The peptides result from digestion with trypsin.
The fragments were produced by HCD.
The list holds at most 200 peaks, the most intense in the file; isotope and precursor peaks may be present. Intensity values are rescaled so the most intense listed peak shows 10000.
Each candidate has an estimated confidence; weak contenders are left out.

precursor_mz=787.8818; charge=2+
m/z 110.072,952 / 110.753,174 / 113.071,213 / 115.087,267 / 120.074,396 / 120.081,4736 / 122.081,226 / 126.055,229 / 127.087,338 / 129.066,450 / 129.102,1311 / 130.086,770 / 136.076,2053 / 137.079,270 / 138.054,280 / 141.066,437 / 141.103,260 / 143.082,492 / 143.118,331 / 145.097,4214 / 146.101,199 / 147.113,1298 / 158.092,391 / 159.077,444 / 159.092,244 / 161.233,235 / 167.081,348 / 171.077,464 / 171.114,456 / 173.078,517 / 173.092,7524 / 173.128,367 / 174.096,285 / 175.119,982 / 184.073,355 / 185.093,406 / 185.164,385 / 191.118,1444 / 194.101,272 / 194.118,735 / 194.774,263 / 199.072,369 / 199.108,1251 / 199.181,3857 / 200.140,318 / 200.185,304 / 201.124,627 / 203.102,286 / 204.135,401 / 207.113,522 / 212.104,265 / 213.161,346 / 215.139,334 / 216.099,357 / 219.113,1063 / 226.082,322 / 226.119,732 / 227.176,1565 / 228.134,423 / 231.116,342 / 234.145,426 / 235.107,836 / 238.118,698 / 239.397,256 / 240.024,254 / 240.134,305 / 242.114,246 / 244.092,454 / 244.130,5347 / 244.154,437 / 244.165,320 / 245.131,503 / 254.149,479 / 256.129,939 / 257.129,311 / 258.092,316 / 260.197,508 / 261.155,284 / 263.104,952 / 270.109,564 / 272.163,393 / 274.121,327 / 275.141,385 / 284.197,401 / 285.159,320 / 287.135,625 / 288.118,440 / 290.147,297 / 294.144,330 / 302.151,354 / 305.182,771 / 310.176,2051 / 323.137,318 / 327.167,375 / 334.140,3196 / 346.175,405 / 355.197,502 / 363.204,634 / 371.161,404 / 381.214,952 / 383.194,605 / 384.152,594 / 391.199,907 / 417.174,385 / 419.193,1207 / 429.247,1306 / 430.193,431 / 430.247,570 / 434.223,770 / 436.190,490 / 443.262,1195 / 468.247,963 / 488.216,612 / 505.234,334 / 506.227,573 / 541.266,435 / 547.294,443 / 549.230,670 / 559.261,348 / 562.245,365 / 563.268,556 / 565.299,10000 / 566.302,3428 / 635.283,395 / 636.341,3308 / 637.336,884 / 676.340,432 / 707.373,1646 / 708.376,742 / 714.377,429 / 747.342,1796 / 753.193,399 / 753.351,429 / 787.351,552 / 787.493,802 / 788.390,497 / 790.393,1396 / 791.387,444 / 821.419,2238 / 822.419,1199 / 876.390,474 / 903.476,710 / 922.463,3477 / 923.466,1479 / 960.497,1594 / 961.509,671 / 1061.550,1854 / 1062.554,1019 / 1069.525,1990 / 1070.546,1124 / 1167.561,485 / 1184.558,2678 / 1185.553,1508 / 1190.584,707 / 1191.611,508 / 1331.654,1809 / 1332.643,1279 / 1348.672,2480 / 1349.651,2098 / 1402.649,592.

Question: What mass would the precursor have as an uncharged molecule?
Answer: Take the m/z, subtract 1.00728, multiply what remains by 2, and you get 1573.749 Da.

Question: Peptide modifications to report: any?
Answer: Nope.

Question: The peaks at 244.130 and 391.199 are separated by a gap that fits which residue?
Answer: Measured gap 147.069 versus residue mass 147.068: a match to phenylalanine (F).

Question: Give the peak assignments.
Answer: 147.113: y1 +K; 310.176: y2 +Y; 381.214: y3 +A; 468.247: y4 +S; 565.299: y5 +P; 636.341: y6 +A; 707.373: y7 +A; 821.419: y8 +N; 922.463: y9 +T; 1069.525: y10 +F; 1184.558: y11 +D; 173.092: b2 +TA; 244.130: b3 +A; 391.199: b4 +F; 506.227: b5 +D; 129.102: y1-H2O; 130.086: y1-NH3; 363.204: y3-H2O; 547.294: y5-H2O; 226.119: b3-H2O; 488.216: b5-H2O; 635.283: b6-H2O; 145.097: a2; 115.087: internal-AA-CO; 141.066: internal-SA-H2O; 143.082: internal-AA; 159.077: internal-SA; 167.081: internal-PS-H2O; 185.093: internal-PS; 191.118: internal-AF-CO; 207.113: internal-AY-CO; 216.099: internal-TN; 219.113: internal-AF; 235.107: internal-AY; 238.118: internal-APS-H2O; 240.134: internal-AAP; 256.129: internal-APS; 263.104: internal-FD; 287.135: internal-TNA; 327.167: internal-AAPS; 334.140: internal-AFD; 419.193: internal-PSAY; 120.081: imm F; 136.076: imm Y; 137.079: imm Y+i; 146.101: a2+i; 174.096: b2+i; 245.131: b3+i; 566.302: y5+i; 708.376: y7+i; 822.419: y8+i; 923.466: y9+i; 1185.553: y11+i

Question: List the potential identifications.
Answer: TAAFDFTNAAPSAYK (confidence 0.99)